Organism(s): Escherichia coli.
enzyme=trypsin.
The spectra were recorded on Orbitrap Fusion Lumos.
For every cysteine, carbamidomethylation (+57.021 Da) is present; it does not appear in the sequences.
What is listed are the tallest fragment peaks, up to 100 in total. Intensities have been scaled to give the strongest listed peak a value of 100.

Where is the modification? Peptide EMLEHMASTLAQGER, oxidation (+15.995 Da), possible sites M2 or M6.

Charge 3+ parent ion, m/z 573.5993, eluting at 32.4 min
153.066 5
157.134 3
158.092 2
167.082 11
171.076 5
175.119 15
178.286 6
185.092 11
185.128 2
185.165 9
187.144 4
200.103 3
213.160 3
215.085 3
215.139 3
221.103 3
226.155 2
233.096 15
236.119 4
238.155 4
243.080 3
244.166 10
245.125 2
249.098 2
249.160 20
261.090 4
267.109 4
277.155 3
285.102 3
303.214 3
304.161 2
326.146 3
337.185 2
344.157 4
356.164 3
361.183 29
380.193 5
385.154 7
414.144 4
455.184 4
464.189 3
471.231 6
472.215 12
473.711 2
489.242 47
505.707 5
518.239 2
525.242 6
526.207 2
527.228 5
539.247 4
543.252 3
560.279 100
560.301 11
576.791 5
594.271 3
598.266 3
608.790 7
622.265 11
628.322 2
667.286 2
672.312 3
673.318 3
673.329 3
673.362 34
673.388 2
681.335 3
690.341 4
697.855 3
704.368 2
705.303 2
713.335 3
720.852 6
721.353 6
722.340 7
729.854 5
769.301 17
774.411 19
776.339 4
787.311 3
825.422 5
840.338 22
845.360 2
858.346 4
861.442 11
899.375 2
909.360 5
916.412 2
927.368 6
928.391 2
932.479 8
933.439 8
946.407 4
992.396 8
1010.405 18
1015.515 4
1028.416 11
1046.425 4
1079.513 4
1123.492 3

On the basis of b2 at 261.090, y11 2+ at 608.790 and y13 2+ at 729.854, the site that fits is M6, not M2. The residue carrying it is M6: EMLEHM(+15.99)ASTLAQGER.

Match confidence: 99%
Fragment assignments: 157.13 [int LA-CO] | 158.09 [y1-NH3] | 175.12 [y1] | 185.13 [int LA] | 187.14 [int TL-CO] | 200.10 [int AQ] | 215.14 [int TL] | 233.10 [a2] | 236.12 [y4-H2O 2+] | 243.08 [b2-H2O] | 245.13 [y4 2+] | 249.10 [int EH-H2O] | 261.09 [b2] | 267.11 [int EH] | 285.10 [int HM(+15.99)] | 304.16 [y2] | 337.19 [y6 2+] | 344.16 [y3-NH3] | 356.16 [b3-H2O] | 361.18 [y3] | 380.19 [int LEH] | 385.15 [b6-H2O 2+] | 414.14 [int EHM(+15.99)] | 464.19 [b8-H2O 2+] | 471.23 [y4-H2O] | 472.22 [y4-NH3] | 489.24 [y4] | 527.23 [int LEHM(+15.99)] | 543.25 [y5-NH3] | 560.28 [y5] | 576.79 [y11-CH4SO 2+] | 608.79 [y11 2+] | 622.27 [b5-H2O] | 673.32 [y12 2+] | 673.36 [y6] | 697.86 [y13-CH4SO 2+] | 720.85 [y13-H2O 2+] | 721.35 [y13-H2O 2+ iso1] | 729.85 [y13 2+] | 769.30 [b6-H2O] | 774.41 [y7] | 787.31 [b6] | 840.34 [b7-H2O] | 858.35 [b7] | 861.44 [y8] | 927.37 [b8-H2O] | 932.48 [y9] | 1015.52 [y10-CH4SO] | 1028.42 [b9-H2O] | 1046.43 [b9] | 1079.51 [y10]